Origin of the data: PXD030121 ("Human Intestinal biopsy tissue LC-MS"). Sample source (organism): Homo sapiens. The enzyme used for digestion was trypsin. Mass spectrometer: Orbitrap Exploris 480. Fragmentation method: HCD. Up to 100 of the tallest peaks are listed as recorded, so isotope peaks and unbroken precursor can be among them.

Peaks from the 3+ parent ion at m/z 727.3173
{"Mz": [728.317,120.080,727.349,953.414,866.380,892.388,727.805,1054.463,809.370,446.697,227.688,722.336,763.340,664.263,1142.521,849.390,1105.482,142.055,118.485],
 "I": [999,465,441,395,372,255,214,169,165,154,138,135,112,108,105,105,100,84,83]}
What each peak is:
  722.336 y7
  809.370 y8 +S
  866.380 y9 +G
  953.414 y10 +S
  1054.463 y11 +T
  664.263 b6
  763.340 b7 +V
  892.388 b8 +E
  446.697 b8^2
  120.080 Imm-F
Best hit: (+43.01)-TKSC(+57.02)SGVEFSTSGSSNTDTGK (long shot); TK(+43.01)SC(+57.02)SGVEFSTSGSSNTDTGK (long shot)
Too few site-determining ions to place the modification firmly.
Measured neutral mass: 2178.930 Da